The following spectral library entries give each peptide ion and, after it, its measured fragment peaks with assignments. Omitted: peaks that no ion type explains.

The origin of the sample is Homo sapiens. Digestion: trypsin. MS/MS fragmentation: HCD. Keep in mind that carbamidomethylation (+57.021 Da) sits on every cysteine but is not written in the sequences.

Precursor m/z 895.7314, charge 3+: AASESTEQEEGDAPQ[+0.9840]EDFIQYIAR
(120.081 9%) imm(F);
(175.118 7%) y1;
(199.107 9%) internal PQ[+0.9840]-28;
(227.103 37%) internal PQ[+0.9840];
(246.156 37%) y2;
(356.145 17%) internal PQ[+0.9840]E;
(359.240 17%) y3;
(471.173 43%) internal PQ[+0.9840]ED;
(522.304 49%) y4;
(650.361 82%) y5;
(682.340 10%) y11-17^2;
(690.846 100%) y11^2;
(763.448 49%) y6;
(910.512 48%) y7;
(933.386 15%) b9;
(1025.539 46%) y8;
(1062.431 13%) b10;
(1154.583 47%) y9;
(1216.462 10%) b12-18;
(1234.484 10%) b12;
(1305.489 14%) b13;
(1380.677 43%) y11;
(1381.680 55%) y11 iso1
Confidence: 0.99

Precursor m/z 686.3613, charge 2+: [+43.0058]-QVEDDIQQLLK
(101.071 12%) imm(Q);
(129.102 6%) y1-18;
(130.086 9%) y1-17;
(144.076 32%) a1;
(147.113 13%) y1;
(172.071 100%) b1;
(229.117 5%) internal VE;
(254.112 6%) b2-17;
(257.124 8%) internal QQ;
(260.196 12%) y2;
(271.140 14%) b2;
(360.103 6%) internal EDD;
(373.281 7%) y3;
(383.155 12%) b3-17;
(501.340 10%) y4;
(742.486 8%) y6;
(857.509 9%) y7;
(972.536 19%) y8;
(1101.570 17%) y9;
(1200.637 11%) y10
Confidence: 0.99